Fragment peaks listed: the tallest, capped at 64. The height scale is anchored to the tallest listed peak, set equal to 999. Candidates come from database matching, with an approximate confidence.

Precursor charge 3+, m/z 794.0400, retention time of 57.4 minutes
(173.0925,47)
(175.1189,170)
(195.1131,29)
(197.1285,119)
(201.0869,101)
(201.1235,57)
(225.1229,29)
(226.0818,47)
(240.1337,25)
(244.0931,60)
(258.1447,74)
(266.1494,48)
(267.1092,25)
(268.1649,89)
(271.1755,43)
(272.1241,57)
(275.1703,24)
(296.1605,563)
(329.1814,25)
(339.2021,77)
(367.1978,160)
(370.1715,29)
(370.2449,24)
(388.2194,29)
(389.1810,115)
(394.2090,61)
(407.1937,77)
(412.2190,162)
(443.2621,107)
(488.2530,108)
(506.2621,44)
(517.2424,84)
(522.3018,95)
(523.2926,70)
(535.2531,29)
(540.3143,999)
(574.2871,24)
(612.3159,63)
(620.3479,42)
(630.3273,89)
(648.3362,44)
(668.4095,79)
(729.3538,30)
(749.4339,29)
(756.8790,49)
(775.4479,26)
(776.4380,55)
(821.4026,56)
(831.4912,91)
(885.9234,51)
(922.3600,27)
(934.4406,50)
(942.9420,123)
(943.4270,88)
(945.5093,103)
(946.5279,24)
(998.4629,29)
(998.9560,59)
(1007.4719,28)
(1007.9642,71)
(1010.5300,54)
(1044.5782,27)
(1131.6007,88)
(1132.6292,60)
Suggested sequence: (-17.03)-QIAAENEEDEHSVNYKPPAQK - 99%
Mods: cyclisation to pyroglutamate on the N-terminus
Molecular formula: C102H154N28O38
Calculated monoisotopic mass: 2379.0979 Da
Explained intensity: 65%
Backbone bonds with an ion: 14 of 20
From protein: Rho GDP-dissociation inhibitor 1 (ARHGDIA, P52565)
Protein positions: 13-33
Order taken from the database: Q1-I2, D9-H11, N14-Y15, P18-A19, Q20-K21
Fragment annotation:
(173.0925,47) [internal AE-CO]
(175.1189,170) [?]
(195.1131,29) [internal PP]
(197.1285,119) [a2]
(201.0869,101) [internal AE]
(201.1235,57) [?]
(225.1229,29) [b2]
(226.0818,47) [internal EN-H2O]
(240.1337,25) [?]
(244.0931,60) [internal EN]
(258.1447,74) [y2-NH3]
(266.1494,48) [internal PPA]
(267.1092,25) [internal EH]
(268.1649,89) [a3]
(271.1755,43) [?]
(272.1241,57) [internal AAE]
(275.1703,24) [y2]
(296.1605,563) [b3]
(329.1814,25) [y3-NH3]
(339.2021,77) [a4]
(367.1978,160) [b4]
(370.1715,29) [?]
(370.2449,24) [?]
(388.2194,29) [?]
(389.1810,115) [?]
(394.2090,61) [internal PPAQ]
(407.1937,77) [?]
(412.2190,162) [?]
(443.2621,107) [y4]
(488.2530,108) [?]
(506.2621,44) [?]
(517.2424,84) [?]
(522.3018,95) [?]
(523.2926,70) [y5-NH3]
(535.2531,29) [?]
(540.3143,999) [y5]
(574.2871,24) [?]
(612.3159,63) [?]
(620.3479,42) [?]
(630.3273,89) [?]
(648.3362,44) [?]
(668.4095,79) [y6]
(729.3538,30) [?]
(749.4339,29) [?]
(756.8790,49) [y13^2]
(775.4479,26) [?]
(776.4380,55) [?]
(821.4026,56) [y14^2]
(831.4912,91) [?]
(885.9234,51) [y15^2]
(922.3600,27) [?]
(934.4406,50) [y16-NH3^2]
(942.9420,123) [y16^2]
(943.4270,88) [?]
(945.5093,103) [y8]
(946.5279,24) [?]
(998.4629,29) [y17-H2O^2]
(998.9560,59) [y17-NH3^2]
(1007.4719,28) [y17^2]
(1007.9642,71) [?]
(1010.5300,54) [?]
(1044.5782,27) [y9]
(1131.6007,88) [y10]
(1132.6292,60) [?]

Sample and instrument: The analysed material came from Homo sapiens. Sample conditions: material: colon mucosa biopsy (sigmoid); clinical group: ulcerative colitis (non-inflamed tissue); method: nanoLC C18, Q Exactive Plus, positive DDA, label-free. The data were collected using HCD fragmentation.